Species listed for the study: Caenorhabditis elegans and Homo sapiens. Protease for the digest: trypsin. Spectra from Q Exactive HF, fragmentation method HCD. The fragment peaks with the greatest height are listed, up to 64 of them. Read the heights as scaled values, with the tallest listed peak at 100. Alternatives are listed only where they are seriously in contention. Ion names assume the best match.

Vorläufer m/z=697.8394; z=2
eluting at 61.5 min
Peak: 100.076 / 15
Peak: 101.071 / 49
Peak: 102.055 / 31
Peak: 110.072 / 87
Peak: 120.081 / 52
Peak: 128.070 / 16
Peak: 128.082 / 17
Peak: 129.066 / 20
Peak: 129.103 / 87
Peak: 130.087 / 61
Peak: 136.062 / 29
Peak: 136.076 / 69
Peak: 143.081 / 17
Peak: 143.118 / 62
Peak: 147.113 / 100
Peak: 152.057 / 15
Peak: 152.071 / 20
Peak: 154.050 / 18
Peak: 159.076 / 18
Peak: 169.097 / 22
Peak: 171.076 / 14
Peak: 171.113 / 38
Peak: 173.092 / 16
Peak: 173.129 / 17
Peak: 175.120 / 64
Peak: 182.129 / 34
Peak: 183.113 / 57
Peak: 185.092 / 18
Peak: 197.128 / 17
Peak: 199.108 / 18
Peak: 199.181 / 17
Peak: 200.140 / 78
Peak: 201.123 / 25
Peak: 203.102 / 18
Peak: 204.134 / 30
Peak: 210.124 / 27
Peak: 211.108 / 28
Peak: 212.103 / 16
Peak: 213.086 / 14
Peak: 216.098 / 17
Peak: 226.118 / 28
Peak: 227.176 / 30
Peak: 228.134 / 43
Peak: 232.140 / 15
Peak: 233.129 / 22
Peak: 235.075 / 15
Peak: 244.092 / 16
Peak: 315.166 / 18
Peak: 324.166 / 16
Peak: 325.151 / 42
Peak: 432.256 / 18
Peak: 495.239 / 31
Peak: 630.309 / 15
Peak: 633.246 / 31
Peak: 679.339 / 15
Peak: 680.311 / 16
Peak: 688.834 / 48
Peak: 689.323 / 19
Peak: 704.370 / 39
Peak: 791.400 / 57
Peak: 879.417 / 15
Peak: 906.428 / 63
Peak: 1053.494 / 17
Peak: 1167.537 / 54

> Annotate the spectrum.
175.120 -> y1 +R; 232.140 -> y2 +G; 432.256 -> y4 +SL; 704.370 -> y7 +GSQ; 791.400 -> y8 +S; 906.428 -> y9 +N(+0.98); 1053.494 -> y10 +F; 1167.537 -> y11 +N; 228.134 -> b2 +QV; 210.124 -> b2-H2O; 211.108 -> b2-NH3; 324.166 -> b3-H2O; 325.151 -> b3-NH3; 101.071 -> a1; 200.140 -> a2; 688.834 -> p-H2O++; 689.323 -> p-NH3++; 120.081 -> Imm-F

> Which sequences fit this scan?
QVNFN(+0.98)SGSQSLGR [almost certain]

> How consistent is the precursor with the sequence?
Compared with the calculated m/z (697.8366), the error amounts to +4.0 ppm.

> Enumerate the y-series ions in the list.
y1, y2, y4, y7, y8, y9, y10 and y11.

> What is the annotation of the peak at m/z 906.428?
m/z 906.428 is y9: the last 9 residues (NSGSQSLGR), charge 1+.